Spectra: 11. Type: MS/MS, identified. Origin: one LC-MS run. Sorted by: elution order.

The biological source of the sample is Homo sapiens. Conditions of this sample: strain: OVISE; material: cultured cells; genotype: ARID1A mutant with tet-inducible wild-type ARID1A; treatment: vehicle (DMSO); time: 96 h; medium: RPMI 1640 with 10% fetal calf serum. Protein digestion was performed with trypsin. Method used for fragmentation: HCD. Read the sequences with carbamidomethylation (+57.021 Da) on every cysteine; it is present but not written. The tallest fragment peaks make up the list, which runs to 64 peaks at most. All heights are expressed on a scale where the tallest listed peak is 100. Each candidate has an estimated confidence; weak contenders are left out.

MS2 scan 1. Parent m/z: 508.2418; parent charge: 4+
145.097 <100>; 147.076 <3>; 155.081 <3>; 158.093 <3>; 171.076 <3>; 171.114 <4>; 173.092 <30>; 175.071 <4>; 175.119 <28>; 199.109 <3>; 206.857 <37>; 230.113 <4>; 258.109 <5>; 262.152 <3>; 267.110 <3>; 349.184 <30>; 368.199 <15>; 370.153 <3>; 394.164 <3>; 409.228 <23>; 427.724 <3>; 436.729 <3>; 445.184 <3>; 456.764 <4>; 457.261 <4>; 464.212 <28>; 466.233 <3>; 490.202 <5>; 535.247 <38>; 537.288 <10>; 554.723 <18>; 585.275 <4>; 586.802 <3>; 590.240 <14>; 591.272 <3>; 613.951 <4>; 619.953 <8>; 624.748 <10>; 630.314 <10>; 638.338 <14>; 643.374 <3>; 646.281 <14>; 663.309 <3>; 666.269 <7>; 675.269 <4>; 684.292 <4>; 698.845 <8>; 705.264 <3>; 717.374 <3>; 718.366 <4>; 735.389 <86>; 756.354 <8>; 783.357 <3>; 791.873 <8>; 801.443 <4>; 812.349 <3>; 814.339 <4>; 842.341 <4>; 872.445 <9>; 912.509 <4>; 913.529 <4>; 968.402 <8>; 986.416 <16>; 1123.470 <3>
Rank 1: TASSTADHSATQHPTQPHR
Estimated confidence: almost certain
Fragment matches:
a2	145.10
int(SS-CO)	147.08
b2-H2O	155.08
y1-NH3	158.09
int(PT-CO)	171.11
b2	173.09
int(SS)	175.07
y1	175.12
int(PT)	199.11
int(TQ)	230.11
y6(2+)	368.20
y3	409.23
y7-H2O(2+)	427.72
y7(2+)	436.73
y12(3+)	466.23
y4	537.29
y10(2+)	586.80
y17(3+)	619.95
y11(2+)	630.31
y5	638.34
y12(2+)	698.85
y6-H2O	717.37
y6-NH3	718.37
y6	735.39
y13(2+)	756.35
y14-NH3(2+)	783.36
y14(2+)	791.87
y7	872.45

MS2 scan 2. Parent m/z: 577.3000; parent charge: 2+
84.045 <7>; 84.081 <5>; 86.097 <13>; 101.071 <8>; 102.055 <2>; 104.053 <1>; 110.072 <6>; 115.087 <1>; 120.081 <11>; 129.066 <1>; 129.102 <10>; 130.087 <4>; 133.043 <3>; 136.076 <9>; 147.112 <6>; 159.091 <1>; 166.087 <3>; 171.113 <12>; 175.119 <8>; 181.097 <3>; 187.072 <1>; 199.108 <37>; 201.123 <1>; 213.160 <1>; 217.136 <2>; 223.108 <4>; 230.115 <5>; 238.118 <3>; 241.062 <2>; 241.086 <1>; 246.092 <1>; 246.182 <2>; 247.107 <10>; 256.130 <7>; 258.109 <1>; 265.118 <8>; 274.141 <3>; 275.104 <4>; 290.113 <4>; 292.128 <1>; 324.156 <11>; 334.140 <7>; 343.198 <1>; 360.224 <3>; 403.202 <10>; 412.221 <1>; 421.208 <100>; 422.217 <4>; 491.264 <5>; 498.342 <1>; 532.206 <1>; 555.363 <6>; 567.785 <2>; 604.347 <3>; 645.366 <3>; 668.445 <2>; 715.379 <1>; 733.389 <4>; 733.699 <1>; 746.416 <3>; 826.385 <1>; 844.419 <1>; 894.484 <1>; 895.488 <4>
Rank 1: KYQ(deam)ELMNVK
Estimated confidence: highly likely
Runners-up: KYQELMNVK as its M+1 isotope - less likely
Fragment matches under the best match:
Imm-E-H2O	84.05
Imm-K-NH3	84.08
Imm-L/I	86.10
Imm-E	102.06
Imm-M	104.05
y1-H2O	129.10
y1-NH3	130.09
Imm-Y	136.08
y1	147.11
int(MN)	246.09
y2	246.18
y3-NH3	343.20
y3	360.22
b3-H2O	403.20
b3	421.21
y4	491.26
y5	604.35
y6-H2O	715.38
y6	733.39
y7-H2O	844.42

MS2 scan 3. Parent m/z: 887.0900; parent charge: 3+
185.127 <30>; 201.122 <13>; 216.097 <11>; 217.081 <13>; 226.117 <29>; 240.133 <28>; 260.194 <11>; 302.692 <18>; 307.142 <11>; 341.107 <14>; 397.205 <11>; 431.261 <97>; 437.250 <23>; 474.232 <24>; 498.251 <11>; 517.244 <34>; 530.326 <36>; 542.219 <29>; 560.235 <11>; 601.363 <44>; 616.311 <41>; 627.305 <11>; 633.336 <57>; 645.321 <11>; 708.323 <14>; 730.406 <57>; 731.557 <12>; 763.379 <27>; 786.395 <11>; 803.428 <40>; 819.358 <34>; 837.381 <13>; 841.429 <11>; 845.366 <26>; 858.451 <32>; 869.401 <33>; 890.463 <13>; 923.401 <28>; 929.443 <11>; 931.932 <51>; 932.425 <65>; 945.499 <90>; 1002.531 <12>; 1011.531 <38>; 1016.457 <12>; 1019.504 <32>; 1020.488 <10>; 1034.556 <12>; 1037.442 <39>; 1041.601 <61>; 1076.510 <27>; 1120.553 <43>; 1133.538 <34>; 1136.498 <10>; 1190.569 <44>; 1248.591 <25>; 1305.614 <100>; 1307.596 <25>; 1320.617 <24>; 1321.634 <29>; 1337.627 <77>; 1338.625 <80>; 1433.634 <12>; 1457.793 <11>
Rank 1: (ac)-QKPMNVGLSETQNGGMSQEAVGNIK
Estimated confidence: highly likely
Fragment matches:
y2	260.19
y4	431.26
y5	530.33
y6	601.36
y14-NH3(2+)	708.32
y7	730.41
y8-NH3	841.43
y8	858.45
y18(2+)	931.93
y9	945.50
y11	1133.54
y12	1190.57
b24-NH3(2+)	1248.59
b12-H2O	1337.63
b12-NH3	1338.63

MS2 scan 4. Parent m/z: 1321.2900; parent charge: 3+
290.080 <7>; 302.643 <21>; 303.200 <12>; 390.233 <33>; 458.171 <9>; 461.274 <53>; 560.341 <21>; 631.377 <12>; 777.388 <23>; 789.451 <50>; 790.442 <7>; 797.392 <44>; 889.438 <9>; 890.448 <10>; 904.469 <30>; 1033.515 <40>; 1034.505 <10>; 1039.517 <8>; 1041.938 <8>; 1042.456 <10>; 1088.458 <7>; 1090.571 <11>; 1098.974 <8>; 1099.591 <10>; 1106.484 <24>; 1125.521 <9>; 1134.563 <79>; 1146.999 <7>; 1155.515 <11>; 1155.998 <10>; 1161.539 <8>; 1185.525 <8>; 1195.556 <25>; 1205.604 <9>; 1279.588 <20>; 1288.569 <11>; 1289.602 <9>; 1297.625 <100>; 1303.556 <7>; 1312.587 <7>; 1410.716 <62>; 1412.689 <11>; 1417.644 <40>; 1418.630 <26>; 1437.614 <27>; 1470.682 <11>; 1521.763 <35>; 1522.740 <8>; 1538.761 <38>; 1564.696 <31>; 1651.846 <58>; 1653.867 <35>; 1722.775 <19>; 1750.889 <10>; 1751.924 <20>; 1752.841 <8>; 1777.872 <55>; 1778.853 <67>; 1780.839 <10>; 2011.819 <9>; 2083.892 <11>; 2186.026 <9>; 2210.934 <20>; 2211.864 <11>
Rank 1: YNYSLRPSGSYEFGTCEAQVLQLYTEDGTAVASVGK as its M+1 isotope
Estimated confidence: highly likely
Runners-up: YNYSLRPSGSYEFGTCEAQ(deam)VLQLYTEDGTAVASVGK - less likely
Fragment matches under the best match:
int(CE)	290.08
y3	303.20
y4	390.23
y5	461.27
y6	560.34
y7	631.38
y9	789.45
b6	797.39
y10	904.47
y11	1033.52
b18(2+)	1041.94
b10	1125.52
y12	1134.56
b20-NH3(2+)	1147.00
b20(2+)	1155.52
y13	1297.63
y14	1410.72
b12	1417.64
y15-NH3	1521.76
y15	1538.76
b13	1564.70
y16	1651.85
b15	1722.78
y17	1750.89
b17	2011.82
b19	2210.93

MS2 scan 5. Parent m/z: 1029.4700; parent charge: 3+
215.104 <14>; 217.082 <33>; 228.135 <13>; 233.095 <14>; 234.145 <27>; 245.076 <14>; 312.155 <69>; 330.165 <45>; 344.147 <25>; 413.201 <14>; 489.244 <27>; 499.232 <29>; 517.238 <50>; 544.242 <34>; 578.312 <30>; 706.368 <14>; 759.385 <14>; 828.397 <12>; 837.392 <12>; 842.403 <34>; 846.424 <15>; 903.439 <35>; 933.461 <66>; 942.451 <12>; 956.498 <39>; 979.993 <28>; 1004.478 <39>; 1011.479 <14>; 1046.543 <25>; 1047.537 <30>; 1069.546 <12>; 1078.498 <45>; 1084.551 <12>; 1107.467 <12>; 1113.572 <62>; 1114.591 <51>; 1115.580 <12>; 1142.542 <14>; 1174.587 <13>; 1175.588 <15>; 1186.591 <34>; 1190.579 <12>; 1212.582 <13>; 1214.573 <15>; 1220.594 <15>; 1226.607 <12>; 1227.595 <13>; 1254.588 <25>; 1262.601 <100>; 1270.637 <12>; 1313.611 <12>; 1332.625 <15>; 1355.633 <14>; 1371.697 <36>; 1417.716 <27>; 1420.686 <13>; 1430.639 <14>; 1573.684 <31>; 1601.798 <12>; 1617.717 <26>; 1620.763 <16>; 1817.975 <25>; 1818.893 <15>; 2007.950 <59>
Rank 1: ESLMTPGSGAFPYQSDFWQHLQSSGLSK as its M+1 isotope
Estimated confidence: highly likely
Fragment matches:
b2	217.08
y2	234.15
b3-H2O	312.16
b3	330.17
int(PGSGAF)	517.24
b5-H2O	544.24
y6	578.31
y7	706.37
y17(2+)	1004.48
b11	1078.50
y23(2+)	1262.60
y11	1270.64
y12	1417.72
y17	2007.95

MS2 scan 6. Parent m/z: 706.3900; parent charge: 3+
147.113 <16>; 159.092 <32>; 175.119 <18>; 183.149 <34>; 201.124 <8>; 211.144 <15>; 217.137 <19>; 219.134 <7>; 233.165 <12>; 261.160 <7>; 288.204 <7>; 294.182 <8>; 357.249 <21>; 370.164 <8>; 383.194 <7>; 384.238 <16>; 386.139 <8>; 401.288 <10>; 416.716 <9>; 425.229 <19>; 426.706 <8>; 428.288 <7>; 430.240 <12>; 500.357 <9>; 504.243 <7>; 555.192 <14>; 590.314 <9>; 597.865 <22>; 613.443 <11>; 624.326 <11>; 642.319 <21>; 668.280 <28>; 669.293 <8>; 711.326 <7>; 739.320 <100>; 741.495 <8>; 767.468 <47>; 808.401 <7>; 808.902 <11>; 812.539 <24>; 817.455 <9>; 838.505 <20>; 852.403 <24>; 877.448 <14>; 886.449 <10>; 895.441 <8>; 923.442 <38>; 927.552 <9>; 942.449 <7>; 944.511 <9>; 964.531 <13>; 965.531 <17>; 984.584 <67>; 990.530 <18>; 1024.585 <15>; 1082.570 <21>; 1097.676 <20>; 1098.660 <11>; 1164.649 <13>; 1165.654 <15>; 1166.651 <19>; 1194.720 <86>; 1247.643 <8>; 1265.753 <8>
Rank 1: HCAADLALAPLGDAQLVLLR
Estimated confidence: almost certain
Fragment matches:
y1	175.12
int(PL-CO)	183.15
int(PL)	211.14
y2	288.20
b7(2+)	370.16
int(PLGD)	383.19
y3	401.29
b8(2+)	426.71
y4	500.36
b5	555.19
y11(2+)	597.87
y5	613.44
b6	668.28
a7	711.33
b7	739.32
y6	741.50
y7	812.54
b8	852.40
a9	895.44
b9	923.44
y9	984.58
y10	1097.68
y11	1194.72
y12	1265.75

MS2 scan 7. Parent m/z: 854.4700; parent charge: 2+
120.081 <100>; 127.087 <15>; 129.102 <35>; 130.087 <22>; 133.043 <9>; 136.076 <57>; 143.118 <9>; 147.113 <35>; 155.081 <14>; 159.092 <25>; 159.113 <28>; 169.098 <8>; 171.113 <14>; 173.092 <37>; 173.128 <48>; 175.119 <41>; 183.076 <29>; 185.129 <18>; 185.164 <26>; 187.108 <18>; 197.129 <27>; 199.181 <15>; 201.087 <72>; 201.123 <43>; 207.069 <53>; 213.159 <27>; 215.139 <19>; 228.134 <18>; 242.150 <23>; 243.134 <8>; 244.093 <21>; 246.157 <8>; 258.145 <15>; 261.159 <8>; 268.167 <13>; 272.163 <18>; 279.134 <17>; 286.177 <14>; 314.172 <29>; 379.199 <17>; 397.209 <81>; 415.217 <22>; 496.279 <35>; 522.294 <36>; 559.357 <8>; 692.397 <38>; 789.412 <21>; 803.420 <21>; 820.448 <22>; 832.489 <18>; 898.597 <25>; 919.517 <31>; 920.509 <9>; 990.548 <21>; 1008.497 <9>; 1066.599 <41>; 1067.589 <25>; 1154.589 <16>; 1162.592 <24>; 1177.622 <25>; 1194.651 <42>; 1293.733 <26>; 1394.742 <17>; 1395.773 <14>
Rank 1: (ac)-SALTVQFVQGIFVEK
Estimated confidence: almost certain
Fragment matches:
Imm-F	120.08
y1-H2O	129.10
y1-NH3	130.09
int(GI-CO)	143.12
y1	147.11
int(GI)	171.11
a2	173.09
int(TV-CO)	173.13
b2-H2O	183.08
int(AL)	185.13
int(LT-H2O)	197.13
b2	201.09
int(TV)	201.12
int(LT)	215.14
int(VQ)	228.13
y2-H2O	258.15
int(IF)	261.16
a3	286.18
b3	314.17
b4-H2O	397.21
b4	415.22
b5-H2O	496.28
y4	522.29
y6	692.40
b7	789.41
y7-NH3	803.42
y7	820.45
y8	919.52
y9	1066.60
y10-NH3	1177.62
y10	1194.65
y11	1293.73
y12	1394.74

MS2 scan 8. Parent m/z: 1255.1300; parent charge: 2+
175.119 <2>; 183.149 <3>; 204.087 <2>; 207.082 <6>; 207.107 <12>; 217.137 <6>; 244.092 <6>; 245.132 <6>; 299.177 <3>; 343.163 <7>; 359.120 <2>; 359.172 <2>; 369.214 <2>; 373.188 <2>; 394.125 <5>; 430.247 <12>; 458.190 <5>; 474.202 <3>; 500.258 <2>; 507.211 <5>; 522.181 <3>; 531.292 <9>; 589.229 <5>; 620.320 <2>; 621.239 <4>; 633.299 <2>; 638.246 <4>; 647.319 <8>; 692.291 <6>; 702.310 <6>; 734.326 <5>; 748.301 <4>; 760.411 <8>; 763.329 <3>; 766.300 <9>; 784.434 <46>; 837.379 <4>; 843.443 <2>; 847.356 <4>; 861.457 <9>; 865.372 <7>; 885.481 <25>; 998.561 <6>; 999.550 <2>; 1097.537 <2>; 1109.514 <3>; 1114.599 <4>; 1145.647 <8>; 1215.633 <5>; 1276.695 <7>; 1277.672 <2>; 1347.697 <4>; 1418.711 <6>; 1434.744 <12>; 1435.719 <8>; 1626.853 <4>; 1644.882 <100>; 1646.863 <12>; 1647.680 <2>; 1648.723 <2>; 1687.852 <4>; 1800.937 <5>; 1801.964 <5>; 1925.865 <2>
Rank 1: MLYDDAGVPISAMFITPGVTPWK
Estimated confidence: almost certain
Fragment matches:
a2	217.14
int(DAG)	244.09
b2	245.13
int(DAGV)	343.16
int(DDAG)	359.12
int(PISA)	369.21
int(YDD)	394.13
y3	430.25
int(LYDD)	507.21
y4	531.29
b5	638.25
int(PISAMF)	647.32
b7-H2O	748.30
b7	766.30
y7	784.43
a8	837.38
b8-H2O	847.36
b8	865.37
y8	885.48
y9	998.56
y10	1145.65
y11	1276.70
y12	1347.70
y13	1434.74
y15-H2O	1626.85
y15	1644.88
y17	1800.94

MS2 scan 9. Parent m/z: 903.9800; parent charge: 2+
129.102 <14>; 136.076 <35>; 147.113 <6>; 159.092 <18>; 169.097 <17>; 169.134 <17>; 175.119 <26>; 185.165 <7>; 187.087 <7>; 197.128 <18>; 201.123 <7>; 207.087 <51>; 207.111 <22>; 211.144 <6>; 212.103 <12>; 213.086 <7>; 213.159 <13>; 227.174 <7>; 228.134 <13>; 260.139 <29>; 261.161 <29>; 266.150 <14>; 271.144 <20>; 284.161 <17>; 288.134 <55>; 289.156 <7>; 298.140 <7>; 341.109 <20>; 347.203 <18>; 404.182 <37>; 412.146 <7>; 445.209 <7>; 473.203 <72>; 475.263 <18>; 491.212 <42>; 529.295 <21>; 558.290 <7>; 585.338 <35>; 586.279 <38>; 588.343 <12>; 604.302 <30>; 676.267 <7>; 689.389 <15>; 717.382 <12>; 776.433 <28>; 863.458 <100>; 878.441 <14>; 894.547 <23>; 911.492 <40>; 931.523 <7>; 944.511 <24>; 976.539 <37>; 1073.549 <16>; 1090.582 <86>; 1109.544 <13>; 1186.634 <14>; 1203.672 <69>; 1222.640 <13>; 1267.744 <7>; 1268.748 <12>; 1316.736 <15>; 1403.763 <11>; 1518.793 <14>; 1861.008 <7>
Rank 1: (ac)-VFDSLLNLSSTLQATR
Estimated confidence: almost certain
Fragment matches:
y1	175.12
int(SL)	201.12
int(LL)	227.17
int(LN)	228.13
a2	261.16
b2-H2O	271.14
b2	289.16
y3	347.20
b3	404.18
b4-H2O	473.20
y4	475.26
b4	491.21
b5-H2O	586.28
y5	588.34
b5	604.30
y6	689.39
b6	717.38
y7	776.43
y8	863.46
b8	944.51
y9	976.54
y10-NH3	1073.55
y10	1090.58
y11-NH3	1186.63
y11	1203.67
y12	1316.74
y13	1403.76
y14	1518.79

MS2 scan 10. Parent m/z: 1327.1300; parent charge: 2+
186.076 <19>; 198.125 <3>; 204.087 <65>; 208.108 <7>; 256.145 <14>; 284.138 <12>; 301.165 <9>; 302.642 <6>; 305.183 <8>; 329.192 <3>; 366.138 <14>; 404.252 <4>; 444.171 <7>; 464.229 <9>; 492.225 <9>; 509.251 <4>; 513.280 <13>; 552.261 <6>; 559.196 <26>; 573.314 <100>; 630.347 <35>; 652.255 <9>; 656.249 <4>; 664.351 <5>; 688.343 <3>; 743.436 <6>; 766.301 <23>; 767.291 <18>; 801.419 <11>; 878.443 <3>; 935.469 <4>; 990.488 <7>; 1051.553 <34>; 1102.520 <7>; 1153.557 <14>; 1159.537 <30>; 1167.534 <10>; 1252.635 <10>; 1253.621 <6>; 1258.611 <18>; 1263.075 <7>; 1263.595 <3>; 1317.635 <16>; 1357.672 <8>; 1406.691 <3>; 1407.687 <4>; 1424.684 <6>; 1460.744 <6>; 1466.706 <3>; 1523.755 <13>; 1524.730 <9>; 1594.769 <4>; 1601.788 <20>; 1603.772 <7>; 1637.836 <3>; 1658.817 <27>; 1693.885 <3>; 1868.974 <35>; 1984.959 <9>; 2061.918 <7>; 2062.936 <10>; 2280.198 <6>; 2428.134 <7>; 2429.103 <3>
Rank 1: QPPWCDPLGPFVVGGEDLDPFGPR as its M+1 isotope
Estimated confidence: highly likely
Fragment matches:
a2	198.13
b2-H2O	208.11
int(PW-CO)	256.15
int(PW)	284.14
y3	329.19
int(PWC)	444.17
b4-NH3	492.23
b4	509.25
int(PWCD)	559.20
y5	573.31
b5-NH3	652.26
int(PPWCD)	656.25
y6	688.34
b6-H2O	766.30
b6-NH3	767.29
y7	801.42
y10	1102.52
y11	1159.54
y12	1258.61
parent-H2O(2+)	1317.64
y13	1357.67
y15	1601.79
y16	1658.82
y18	1868.97
b19-H2O	2061.92
b19-NH3	2062.94

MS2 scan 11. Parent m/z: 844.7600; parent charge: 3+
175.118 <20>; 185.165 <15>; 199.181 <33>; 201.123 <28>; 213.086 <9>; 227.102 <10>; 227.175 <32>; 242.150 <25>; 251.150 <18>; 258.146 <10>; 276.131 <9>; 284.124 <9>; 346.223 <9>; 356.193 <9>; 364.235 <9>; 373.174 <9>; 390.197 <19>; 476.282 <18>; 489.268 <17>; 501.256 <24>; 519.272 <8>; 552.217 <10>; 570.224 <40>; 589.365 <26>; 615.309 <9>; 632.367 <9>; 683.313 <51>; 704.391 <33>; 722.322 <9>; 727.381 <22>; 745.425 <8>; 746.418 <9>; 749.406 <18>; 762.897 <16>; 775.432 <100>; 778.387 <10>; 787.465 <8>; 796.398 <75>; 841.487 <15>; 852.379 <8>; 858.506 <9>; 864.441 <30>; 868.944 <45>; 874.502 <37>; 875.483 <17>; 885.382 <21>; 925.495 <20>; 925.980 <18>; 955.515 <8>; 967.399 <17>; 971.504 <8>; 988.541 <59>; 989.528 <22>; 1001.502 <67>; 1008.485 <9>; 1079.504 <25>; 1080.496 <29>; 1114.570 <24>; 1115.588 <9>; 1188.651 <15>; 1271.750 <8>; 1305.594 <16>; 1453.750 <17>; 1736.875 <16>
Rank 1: (ac)-NFEHLIPDAPELIHDFLVNEK
Estimated confidence: almost certain
Fragment matches:
int(LI-CO)	199.18
int(PD)	213.09
int(PE)	227.10
int(LI)	227.18
int(HL)	251.15
y2-H2O	258.15
a2	276.13
int(PDA)	284.12
int(HLI)	364.24
y3-NH3	373.17
y3	390.20
y4	489.27
y8(2+)	501.26
b4-H2O	552.22
b4	570.22
b5	683.31
y12(2+)	727.38
y6	749.41
y13(2+)	762.90
b6-H2O	778.39
b6	796.40
y7	864.44
y15(2+)	868.94
y16(2+)	925.50
y8	1001.50
b8	1008.49
b9	1079.50
y9	1114.57
b11	1305.59
y12	1453.75
y15	1736.88